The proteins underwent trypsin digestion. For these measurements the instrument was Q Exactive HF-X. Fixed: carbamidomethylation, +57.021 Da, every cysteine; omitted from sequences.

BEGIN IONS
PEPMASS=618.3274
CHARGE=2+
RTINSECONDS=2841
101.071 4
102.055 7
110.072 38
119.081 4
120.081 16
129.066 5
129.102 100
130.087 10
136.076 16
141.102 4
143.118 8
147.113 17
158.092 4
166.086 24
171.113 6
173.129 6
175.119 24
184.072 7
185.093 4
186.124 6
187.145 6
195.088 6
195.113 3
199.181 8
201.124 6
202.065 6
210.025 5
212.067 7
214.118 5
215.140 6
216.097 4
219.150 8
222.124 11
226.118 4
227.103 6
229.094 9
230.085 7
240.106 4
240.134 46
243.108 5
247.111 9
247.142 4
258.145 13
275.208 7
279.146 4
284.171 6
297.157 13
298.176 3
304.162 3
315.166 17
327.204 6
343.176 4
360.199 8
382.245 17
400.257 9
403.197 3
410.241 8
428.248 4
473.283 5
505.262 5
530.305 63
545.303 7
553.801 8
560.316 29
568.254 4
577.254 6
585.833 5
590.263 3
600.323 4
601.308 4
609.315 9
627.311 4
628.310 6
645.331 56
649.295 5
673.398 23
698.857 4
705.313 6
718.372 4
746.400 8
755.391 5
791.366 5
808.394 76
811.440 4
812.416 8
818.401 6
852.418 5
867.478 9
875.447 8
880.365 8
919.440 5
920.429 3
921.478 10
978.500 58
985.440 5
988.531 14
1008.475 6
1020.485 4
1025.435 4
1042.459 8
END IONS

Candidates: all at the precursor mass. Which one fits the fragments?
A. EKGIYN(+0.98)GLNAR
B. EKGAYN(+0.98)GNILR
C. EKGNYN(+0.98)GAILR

The answer is A, EKGIYN(+0.98)GLNAR. How many b and y ions does each candidate match? 12 for A, 6 for B and 6 for C.

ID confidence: strong
Fragment annotation:
175.119 y1
360.199 y3
473.283 y4
530.305 y5
645.331 y6
808.394 y7
921.478 y8
978.500 y9
553.801 y10++
258.145 b2
315.166 b3
428.248 b4
158.092 y1-NH3
343.176 y3-NH3
628.310 y6-NH3
791.366 y7-NH3
240.134 b2-H2O
297.157 b3-H2O
410.241 b4-H2O
102.055 a1
400.257 a4
609.315 parent-H2O++
143.118 internal-GI-CO
171.113 internal-GI
186.124 internal-KG
136.076 imm(Y)